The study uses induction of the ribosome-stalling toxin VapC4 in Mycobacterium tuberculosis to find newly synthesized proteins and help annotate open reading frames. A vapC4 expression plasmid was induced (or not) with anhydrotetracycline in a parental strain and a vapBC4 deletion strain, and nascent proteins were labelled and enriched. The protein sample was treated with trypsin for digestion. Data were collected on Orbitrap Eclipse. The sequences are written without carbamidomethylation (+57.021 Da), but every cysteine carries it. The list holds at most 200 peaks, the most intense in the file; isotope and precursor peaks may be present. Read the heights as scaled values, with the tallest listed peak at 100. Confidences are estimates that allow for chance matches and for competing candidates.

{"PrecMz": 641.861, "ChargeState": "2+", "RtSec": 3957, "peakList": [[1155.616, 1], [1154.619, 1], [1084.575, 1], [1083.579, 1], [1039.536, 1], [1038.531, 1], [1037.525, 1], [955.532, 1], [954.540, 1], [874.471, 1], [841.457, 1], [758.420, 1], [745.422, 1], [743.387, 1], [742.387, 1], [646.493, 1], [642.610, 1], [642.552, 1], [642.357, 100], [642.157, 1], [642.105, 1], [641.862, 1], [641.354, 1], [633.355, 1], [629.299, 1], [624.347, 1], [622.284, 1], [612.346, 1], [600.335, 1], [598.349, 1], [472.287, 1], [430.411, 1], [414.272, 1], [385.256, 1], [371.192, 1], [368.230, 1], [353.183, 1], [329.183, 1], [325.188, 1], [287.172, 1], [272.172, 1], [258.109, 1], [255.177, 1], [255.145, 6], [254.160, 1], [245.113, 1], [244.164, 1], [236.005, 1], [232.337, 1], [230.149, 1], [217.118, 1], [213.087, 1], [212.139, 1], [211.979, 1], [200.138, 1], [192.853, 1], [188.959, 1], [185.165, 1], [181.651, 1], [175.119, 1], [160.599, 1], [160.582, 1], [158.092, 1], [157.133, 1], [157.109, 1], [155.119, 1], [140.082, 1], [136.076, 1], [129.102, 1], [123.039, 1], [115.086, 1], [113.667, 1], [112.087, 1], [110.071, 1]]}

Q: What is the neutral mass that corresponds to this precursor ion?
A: Applying (m/z − 1.00728) × 2 yields 1281.707 Da.

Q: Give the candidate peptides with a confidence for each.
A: KAEIVLQYYR (0.99)

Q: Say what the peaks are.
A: y1 at 175.12 | p++ at 641.86 | y9 at 1154.62 | y6 at 841.46 | y8 at 1083.58 | y5 at 742.39 | y9 isotope at 1155.62 | y8 isotope at 1084.58 | y7 at 954.54 | y1-NH3 at 158.09 | y4 at 629.30 | imm. Y at 136.08 | p-NH3++ at 633.36 | b2 at 200.14 | y1-H2O at 157.11 | y5 isotope at 743.39 | b3 at 329.18 | imm. R-NH3 at 112.09

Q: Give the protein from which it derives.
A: Ribonucleoside-diphosphate reductase subunit beta nrdF2 (nrdF2, P9WH71), residues 139 to 148.

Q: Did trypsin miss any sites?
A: 1, C-terminal to K1.